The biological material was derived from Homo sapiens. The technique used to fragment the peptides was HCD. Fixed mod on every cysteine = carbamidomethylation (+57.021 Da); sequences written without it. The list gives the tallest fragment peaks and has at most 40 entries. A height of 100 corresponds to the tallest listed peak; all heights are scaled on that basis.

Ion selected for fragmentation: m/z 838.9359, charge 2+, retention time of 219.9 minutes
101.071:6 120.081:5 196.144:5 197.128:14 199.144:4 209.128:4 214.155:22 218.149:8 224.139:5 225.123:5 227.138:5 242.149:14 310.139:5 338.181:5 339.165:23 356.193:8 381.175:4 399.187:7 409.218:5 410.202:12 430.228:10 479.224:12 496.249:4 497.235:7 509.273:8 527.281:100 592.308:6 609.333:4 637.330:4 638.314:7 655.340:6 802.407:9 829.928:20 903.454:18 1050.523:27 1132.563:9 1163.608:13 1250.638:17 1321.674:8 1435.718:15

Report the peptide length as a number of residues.
Residues: 15.

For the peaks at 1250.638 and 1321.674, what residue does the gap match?
For a gap of 71.036, the match is alanine (A), with residue mass 71.037.

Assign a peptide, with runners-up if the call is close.
* QLNASLFTFQPPDAK (firm)

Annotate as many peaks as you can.
mz,ion
527.281,y5
1050.523,y9
339.165,b3-NH3
214.155,a2
829.928,precursor-H2O++
903.454,y8
1250.638,y11
1435.718,y13
242.149,b2
1163.608,y10
410.202,b4-NH3
430.228,y4
802.407,y7
1321.674,y12
356.193,b3
218.149,y2
509.273,y5-H2O
638.314,y6-NH3
497.235,b5-NH3
655.340,y6
101.071,a1
225.123,b2-NH3
310.139,int. PPD
120.081,immonium F
224.139,b2-H2O
338.181,b3-H2O
409.218,b4-H2O
381.175,int. PPDA
609.333,b6-H2O
637.330,y6-H2O
496.249,b5-H2O

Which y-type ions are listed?
y2, y4, y5, y6, y7, y8, y9, y10, y11, y12 and y13.

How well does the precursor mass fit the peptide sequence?
The calculated m/z equals 838.9358; accordingly, the error equals +0.2 ppm.

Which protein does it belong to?
Synaptopodin-2 (SYNPO2, Q9UMS6), residues 971 to 985.